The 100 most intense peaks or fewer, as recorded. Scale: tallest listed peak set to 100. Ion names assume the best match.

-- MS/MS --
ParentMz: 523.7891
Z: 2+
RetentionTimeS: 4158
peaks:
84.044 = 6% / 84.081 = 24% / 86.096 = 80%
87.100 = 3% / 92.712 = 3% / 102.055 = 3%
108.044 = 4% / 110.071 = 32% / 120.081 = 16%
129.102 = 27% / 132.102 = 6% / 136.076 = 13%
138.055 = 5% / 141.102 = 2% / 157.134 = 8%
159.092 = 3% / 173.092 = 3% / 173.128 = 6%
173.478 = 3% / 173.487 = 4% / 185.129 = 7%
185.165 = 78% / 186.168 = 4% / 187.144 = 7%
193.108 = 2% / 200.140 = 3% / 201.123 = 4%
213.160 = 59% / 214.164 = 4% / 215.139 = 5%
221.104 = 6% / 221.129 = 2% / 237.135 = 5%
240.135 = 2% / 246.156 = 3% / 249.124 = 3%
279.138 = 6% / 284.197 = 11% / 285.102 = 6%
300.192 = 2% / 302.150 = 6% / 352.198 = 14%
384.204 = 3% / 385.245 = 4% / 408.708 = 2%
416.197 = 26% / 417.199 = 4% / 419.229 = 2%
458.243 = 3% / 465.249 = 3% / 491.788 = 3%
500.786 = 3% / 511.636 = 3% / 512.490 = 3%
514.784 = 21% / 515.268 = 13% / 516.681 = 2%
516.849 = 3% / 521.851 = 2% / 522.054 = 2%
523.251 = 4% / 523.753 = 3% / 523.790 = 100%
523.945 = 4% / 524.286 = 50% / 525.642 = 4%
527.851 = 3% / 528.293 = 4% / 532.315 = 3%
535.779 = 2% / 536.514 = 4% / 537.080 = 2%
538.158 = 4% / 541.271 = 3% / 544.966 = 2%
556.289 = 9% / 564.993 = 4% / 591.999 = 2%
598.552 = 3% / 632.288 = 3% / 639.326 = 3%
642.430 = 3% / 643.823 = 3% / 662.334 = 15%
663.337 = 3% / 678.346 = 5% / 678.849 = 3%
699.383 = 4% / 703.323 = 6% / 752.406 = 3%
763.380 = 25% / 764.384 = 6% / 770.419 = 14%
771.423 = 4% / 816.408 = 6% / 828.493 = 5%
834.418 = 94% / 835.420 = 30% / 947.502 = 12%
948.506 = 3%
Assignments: 132.102 y_1 +L; 279.138 y_2 +M(+15.99); 416.197 y_3 +H; 515.268 y_4 +V; 662.334 y_5 +F; 763.380 y_6 +T; 834.418 y_7 +A; 947.502 y_8 +L; 213.160 b_2 +VL; 284.197 b_3 +A; 385.245 b_4 +T; 532.315 b_5 +F; 458.243 b_8 2+ +VHM(+15.99); 215.139 y_2-CH4SO; 352.198 y_3-CH4SO; 699.383 y_6-CH4SO; 770.419 y_7-CH4SO; 816.408 y_7-H2O; 408.708 y_7-H2O 2+; 465.249 y_8-H2O 2+; 185.165 a_2; 491.788 parent-CH4SO 2+; 514.784 parent-H2O 2+; 523.790 parent 2+; 157.134 int LA-CO; 173.092 int AT; 185.129 int LA; 221.129 int TF-CO; 237.135 int VH; 249.124 int TF; 285.102 int HM(+15.99); 384.204 int FVH; 419.229 int ATFV; 86.096 imm L/I; 110.071 imm H; 120.081 imm F; 87.100 imm L/I isotope; 186.168 a_2 isotope; 214.164 b_2 isotope; 417.199 y_3 isotope; 524.286 parent 2+ isotope; 663.337 y_5 isotope; 764.384 y_6 isotope; 771.423 y_7-CH4SO isotope; 835.420 y_7 isotope; 948.506 y_8 isotope
Putative peptide: VLATFVHM(+15.99)L 99%
Modified residues: oxidation on M8
Chemical formula: C49H79N11O12S
Precursor mass error: +0.6 ppm
Intensity explained: 76%
Backbone bonds with an ion: 8 of 8
Protein match: Sedoheptulokinase (SHPK, Q9UHJ6)
Observed mass: 1045.564 Da

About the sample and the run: The sample derives from Homo sapiens. Protease treatment was omitted before the peptides were measured. The spectra come from Orbitrap Fusion, and fragmentation was by HCD.